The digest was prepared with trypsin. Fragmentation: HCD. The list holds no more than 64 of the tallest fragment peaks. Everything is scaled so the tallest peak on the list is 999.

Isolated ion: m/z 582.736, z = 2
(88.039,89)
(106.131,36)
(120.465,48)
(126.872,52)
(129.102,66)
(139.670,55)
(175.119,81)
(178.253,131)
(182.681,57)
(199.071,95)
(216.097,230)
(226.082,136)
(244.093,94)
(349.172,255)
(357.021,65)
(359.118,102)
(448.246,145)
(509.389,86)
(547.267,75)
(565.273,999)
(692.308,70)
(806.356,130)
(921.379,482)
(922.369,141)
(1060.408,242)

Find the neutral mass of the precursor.
Subtract 1.00728 from the m/z and multiply the result by 2: 1163.457 Da.

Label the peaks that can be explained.
349.172 y3, 448.246 y4, 692.308 y6, 806.356 y7, 921.379 y8, 244.093 b2, 359.118 b3, 129.102 y1-18, 226.082 b2-18, 216.097 a2, 88.039 D immonium

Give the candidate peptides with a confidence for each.
NEDNDEVSDK 99%

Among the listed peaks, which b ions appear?
b2 and b3.

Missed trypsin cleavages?
No.